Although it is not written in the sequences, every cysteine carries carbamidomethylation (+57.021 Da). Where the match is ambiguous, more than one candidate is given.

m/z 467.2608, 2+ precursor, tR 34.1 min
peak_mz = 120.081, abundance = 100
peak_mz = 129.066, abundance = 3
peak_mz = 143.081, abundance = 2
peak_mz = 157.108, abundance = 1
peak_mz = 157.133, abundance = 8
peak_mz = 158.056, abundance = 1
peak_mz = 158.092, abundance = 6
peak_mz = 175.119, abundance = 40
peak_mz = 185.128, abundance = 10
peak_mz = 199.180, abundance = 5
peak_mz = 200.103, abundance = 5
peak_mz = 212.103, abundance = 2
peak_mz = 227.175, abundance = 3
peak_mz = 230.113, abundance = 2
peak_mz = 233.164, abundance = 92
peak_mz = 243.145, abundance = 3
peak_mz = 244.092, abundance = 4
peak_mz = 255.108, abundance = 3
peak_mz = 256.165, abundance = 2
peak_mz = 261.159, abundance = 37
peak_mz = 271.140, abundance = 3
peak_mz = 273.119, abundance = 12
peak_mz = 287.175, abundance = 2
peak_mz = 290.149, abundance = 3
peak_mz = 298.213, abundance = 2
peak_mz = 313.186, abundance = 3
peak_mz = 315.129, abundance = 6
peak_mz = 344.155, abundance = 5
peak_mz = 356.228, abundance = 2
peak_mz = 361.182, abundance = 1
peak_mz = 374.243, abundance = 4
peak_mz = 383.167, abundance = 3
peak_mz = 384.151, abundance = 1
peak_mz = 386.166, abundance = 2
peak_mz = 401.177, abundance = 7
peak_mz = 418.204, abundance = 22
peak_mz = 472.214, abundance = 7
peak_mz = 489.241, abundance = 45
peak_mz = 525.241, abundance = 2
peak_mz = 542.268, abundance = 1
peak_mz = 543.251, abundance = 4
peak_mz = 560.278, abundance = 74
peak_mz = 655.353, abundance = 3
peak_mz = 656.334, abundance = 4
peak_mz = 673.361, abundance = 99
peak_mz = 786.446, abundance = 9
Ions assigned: 120.081: F immonium, 129.066: internal AG, 143.081: internal AA, 157.108: y1-H2O, 157.133: internal LA-CO, 158.092: y1-NH3, 175.119: y1, 185.128: internal LA, 199.180: internal LL-CO, 200.103: internal AAG, 227.175: internal LL, 233.164: a2, 244.092: internal GAD, 256.165: internal LAA, 261.159: b2, 271.140: internal AAGA, 273.119: y2-NH3, 290.149: y2, 298.213: internal LLA, 313.186: internal LAAG, 315.129: internal AGAD, 344.155: y3-NH3, 361.182: y3, 374.243: b3, 401.177: y4-NH3, 418.204: y4, 472.214: y5-NH3, 489.241: y5, 542.268: y6-H2O, 543.251: y6-NH3, 560.278: y6, 655.353: y7-H2O, 656.334: y7-NH3, 673.361: y7, 786.446: y8
First choice: FLLAAGADR (confident)
Calculated mass: 932.5080 Da | Precursor error: -1.0 ppm | Backbone bonds with an ion: 8 of 8 | Observed mass: 932.507 Da

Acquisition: The peptides come from proteins digested with trypsin. Spectrometer: Orbitrap Fusion.